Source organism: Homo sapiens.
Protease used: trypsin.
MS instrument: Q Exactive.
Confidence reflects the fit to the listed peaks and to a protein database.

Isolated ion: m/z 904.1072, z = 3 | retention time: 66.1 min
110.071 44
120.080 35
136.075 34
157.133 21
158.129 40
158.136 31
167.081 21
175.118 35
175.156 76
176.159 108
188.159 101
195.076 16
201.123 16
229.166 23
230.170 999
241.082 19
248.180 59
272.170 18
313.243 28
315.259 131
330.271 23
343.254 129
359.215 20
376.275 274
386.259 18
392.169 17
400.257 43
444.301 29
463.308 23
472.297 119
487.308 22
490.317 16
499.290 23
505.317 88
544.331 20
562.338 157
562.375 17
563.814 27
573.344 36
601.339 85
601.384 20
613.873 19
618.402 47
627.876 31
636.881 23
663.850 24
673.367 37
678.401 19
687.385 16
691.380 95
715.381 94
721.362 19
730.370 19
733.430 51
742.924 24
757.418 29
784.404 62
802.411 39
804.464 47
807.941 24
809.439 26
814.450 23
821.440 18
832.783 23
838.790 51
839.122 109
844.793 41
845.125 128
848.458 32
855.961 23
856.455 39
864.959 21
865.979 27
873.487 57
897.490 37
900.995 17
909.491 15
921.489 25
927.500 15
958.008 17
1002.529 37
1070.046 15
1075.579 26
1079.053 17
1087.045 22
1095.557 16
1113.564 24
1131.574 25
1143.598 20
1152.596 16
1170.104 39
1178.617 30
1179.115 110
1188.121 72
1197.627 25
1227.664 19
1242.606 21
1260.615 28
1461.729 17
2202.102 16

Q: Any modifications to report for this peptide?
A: Yes. Modification entry: a TMT 6/10/11-plex tag on the N-terminus, phosphorylation on S5, a TMT 6/10/11-plex tag on K7, phosphorylation on S11 and a TMT 6/10/11-plex tag on K16.

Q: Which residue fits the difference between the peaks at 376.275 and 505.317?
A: Measured gap 129.042 versus residue mass 129.043: a match to glutamate (E).

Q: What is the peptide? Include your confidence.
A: (tmt)-IEENS(ph)LK(tmt)EEES(ph)IEGEK(tmt)
Assignment confidence: 99%

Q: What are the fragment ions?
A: y1 (376.275); y2 (505.317); y3 (562.338); y4 (691.380); y5 (804.464); b1 (343.254); b2 (472.297); b3 (601.339); b4 (715.381); y2-H2O (487.308); y3-H2O (544.331); y4-H2O (673.367); y6-H3PO4 (873.487); y7-H3PO4 (1002.529); y8-H3PO4 (1131.574); y9-H3PO4 (1260.615); y10-H3PO4++ (809.439); y11-H3PO4++ (865.979); b5-H3PO4 (784.404); b6-H3PO4 (897.490); b7-H3PO4++ (627.876); b10-H3PO4++ (821.440); a1 (315.259); a2 (444.301); a3 (573.344); a4 (687.385); intact tag (230.170)

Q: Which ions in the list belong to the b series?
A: b1, b2, b3 and b4.

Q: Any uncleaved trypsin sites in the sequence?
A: n = 1; after K7.

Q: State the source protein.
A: Chromodomain-helicase-DNA-binding protein 4 (CHD4, Q14839), residues 1566 to 1581.

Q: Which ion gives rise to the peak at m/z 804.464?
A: The peak at m/z 804.464 is assigned to y5, which represents the last 5 residues (IEGEK), charge 1+.